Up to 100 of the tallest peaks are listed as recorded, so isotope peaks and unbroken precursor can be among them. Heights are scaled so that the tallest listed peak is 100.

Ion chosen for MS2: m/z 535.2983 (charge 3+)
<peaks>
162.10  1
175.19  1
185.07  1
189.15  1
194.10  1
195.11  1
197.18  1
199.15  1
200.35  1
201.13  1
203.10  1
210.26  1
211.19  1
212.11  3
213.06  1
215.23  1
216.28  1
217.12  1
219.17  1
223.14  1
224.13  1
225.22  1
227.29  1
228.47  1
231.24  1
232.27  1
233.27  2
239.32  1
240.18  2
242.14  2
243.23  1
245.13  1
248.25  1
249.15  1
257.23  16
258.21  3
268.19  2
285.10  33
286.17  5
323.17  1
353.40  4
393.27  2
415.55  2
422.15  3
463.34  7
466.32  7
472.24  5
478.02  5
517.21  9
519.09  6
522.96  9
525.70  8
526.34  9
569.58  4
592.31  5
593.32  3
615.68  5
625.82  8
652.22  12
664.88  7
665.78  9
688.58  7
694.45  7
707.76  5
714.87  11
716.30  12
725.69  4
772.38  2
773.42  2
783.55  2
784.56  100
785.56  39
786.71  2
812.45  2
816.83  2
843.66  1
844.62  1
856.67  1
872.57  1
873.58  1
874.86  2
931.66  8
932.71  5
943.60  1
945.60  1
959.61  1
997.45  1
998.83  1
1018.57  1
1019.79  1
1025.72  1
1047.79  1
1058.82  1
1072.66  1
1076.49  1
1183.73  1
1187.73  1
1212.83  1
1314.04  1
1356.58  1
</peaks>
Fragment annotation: 422.15 b4; 463.34 y4-17; 592.31 b6; 716.30 b15-18^2; 725.69 b15^2
Best candidate: AHNVAVGAHPGLPDLK[+8.0142] (about even, 45%); alternatively INGKLFSVSHTSVSK (less likely, 5%); alternatively none of these (about even, 50%)

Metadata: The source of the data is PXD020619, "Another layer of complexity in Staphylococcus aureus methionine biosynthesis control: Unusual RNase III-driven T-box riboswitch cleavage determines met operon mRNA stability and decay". The sample is from Staphylococcus aureus subsp. aureus str. Newman. The sample: strain: Newman; material: cells; medium: chemically defined medium without methionine; treatment: methionine addition after methionine deprivation; dose: 10 mM methionine. Digest: trypsin. The fragment scans are low resolution (about ±0.5 m/z).